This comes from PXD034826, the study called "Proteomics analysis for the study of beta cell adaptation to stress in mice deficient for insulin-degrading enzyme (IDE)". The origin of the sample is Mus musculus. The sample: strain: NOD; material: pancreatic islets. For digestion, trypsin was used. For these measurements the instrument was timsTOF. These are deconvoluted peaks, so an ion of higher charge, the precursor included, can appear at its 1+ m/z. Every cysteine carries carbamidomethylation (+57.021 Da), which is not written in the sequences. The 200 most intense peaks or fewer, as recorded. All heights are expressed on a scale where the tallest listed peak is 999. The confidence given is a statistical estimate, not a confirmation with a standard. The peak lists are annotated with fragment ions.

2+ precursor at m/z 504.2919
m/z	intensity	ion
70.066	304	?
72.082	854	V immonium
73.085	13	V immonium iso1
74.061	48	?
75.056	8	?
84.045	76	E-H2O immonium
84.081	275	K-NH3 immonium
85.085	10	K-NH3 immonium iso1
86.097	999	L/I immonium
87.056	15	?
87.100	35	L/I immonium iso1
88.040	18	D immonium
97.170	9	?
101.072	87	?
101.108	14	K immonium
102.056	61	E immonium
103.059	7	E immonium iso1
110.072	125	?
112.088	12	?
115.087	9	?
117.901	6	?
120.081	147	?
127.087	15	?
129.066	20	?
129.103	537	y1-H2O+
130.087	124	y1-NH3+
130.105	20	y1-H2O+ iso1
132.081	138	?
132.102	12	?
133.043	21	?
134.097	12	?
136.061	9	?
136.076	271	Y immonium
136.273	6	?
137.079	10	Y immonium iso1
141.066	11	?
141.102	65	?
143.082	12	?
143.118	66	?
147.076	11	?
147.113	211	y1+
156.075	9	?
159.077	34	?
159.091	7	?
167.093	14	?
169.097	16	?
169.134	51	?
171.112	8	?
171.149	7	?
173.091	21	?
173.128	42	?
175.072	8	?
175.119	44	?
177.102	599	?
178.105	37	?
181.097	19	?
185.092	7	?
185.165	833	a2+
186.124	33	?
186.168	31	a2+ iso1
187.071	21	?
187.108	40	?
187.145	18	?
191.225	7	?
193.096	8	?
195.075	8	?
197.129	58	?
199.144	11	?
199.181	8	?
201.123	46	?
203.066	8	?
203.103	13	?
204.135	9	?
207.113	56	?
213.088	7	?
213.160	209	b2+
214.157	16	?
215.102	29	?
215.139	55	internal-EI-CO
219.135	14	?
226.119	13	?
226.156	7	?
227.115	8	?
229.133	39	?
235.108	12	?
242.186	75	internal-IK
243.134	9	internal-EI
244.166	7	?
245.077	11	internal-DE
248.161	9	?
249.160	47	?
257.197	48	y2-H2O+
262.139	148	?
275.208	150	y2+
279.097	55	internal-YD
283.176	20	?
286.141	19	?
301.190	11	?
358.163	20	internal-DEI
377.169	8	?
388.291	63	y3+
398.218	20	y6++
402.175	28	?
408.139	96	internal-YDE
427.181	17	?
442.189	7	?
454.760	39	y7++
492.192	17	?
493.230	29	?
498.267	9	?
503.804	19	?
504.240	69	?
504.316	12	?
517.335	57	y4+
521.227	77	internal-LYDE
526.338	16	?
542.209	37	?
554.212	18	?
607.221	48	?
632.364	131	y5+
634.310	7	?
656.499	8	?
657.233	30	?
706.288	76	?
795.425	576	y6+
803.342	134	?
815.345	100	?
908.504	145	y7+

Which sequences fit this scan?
{"VLYDEIKK": "very high"}

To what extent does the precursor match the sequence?
Theory gives m/z 504.2922; the error is then -0.6 ppm.

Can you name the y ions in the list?
y1, y2, y3, y4, y5, y6 and y7.